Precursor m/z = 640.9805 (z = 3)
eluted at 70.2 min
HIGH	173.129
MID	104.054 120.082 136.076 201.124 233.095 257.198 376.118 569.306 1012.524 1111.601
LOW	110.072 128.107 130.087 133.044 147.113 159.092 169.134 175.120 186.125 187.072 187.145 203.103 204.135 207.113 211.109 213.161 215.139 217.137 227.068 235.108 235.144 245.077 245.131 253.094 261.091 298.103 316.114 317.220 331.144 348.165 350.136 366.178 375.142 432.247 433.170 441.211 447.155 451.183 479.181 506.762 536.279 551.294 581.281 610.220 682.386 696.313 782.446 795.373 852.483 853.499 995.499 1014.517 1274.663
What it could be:
1. SLMEDAYVC[Carbamidomethyl]GLLHDLGK (prob. 0.99)
Elemental formula: C83H133N21O27S2
Calculated mass: 1919.9121 Da
Mass error: +3.9 ppm
Explained intensity: 81%
Bonds covered: 11 of 16
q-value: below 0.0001
Observed mass: 1919.920 Da
Ion assignments: 147.11 is y1, 204.14 is y2, 317.22 is y3, 432.25 is y4, 569.31 is y5, 682.39 is y6, 852.48 is y8, 1012.52 is y9, 506.76 is y9^2, 1111.60 is y10, 1274.66 is y11, 201.12 is b2, 130.09 is y1-NH3, 186.13 is y2-H2O, 551.29 is y5-H2O, 995.50 is y9-NH3, 173.13 is a2, 187.07 is internal-DA, 207.11 is internal-AY-CO, 217.14 is internal-LM-CO, 227.07 is internal-ED-H2O, 233.10 is internal-ME-CO, 235.11 is internal-AY, 245.08 is internal-ED, 245.13 is internal-LM, 253.09 is internal-HD, 261.09 is internal-ME, 298.10 is internal-EDA-H2O, 316.11 is internal-EDA, 331.14 is internal-C[Carbamidomethyl]GL, 350.14 is internal-DAY, 366.18 is internal-LHD, 376.12 is internal-MED, 447.16 is internal-MEDA, 479.18 is internal-EDAY, 104.05 is M immonium, 110.07 is H immonium, 133.04 is C(cam) immonium, 136.08 is Y immonium

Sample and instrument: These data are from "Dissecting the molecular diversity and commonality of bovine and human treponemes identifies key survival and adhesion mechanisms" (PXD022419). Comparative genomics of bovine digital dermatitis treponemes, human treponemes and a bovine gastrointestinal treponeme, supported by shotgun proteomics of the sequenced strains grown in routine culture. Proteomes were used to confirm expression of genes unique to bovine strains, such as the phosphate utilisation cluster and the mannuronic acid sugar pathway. Experimental condition: material: cell pellet. enzyme=trypsin. Acquisition instrument: Q Exactive.